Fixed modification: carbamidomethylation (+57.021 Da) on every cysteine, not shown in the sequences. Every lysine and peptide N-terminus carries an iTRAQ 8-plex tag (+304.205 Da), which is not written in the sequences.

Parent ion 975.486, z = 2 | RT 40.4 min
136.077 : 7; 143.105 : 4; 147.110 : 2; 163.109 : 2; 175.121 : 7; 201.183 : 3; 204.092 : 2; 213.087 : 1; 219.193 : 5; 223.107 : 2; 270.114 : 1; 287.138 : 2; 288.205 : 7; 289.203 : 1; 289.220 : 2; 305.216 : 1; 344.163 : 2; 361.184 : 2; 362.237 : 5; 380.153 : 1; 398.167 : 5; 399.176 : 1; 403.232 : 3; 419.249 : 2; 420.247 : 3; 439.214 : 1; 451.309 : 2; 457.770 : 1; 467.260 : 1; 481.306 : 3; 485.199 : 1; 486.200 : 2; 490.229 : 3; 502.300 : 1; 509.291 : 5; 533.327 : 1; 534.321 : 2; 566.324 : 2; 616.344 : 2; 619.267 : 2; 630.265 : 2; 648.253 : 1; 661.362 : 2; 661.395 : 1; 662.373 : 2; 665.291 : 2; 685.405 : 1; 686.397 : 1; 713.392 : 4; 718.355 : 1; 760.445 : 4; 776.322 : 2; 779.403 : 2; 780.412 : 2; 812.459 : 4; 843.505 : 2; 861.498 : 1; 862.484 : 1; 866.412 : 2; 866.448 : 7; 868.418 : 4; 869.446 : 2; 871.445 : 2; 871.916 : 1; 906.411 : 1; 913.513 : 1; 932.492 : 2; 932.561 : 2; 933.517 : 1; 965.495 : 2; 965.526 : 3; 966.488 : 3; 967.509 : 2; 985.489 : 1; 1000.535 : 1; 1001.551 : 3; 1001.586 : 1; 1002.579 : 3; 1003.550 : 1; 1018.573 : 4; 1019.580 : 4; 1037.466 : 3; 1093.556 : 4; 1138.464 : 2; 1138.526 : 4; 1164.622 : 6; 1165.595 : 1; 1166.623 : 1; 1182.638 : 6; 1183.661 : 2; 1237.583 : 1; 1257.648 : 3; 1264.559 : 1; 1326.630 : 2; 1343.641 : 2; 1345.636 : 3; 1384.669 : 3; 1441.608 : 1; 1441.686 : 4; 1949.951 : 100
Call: GFGFVTMSTVEEADR (99%)
Modifications: only the fixed ones; Formula: C78[13C]7H132N21[15N]O28S; Share of listed intensity explained: 17%; Neutral mass: 1948.957 Da; Residues whose order the peaks leave open: S8-T9, A13-D14
Ion assignments:
m/z 175.121: y1 +R
m/z 361.184: y3 +AD
m/z 490.229: y4 +E
m/z 619.267: y5 +E
m/z 718.355: y6 +V
m/z 906.411: y8 +ST
m/z 1037.466: y9 +M
m/z 1138.526: y10 +T
m/z 1237.583: y11 +V
m/z 1384.669: y12 +F
m/z 1441.686: y13 +G
m/z 362.237: b1 +G
m/z 566.324: b3 +FG
m/z 713.392: b4 +F
m/z 812.459: b5 +V
m/z 913.513: b6 +T
m/z 344.163: y3-NH3
m/z 481.306: a2
m/z 685.405: a4
m/z 966.488: parent-H2O++
m/z 305.216: intact tag

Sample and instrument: Biological source: Arachis hypogaea. Recorded for this sample: run type: fraction series; material: shell; extract: high-pH reversed-phase peptide fraction; itraq channels: mixed treatment conditions. The enzyme used for digestion was trypsin. Run on TripleTOF 5600.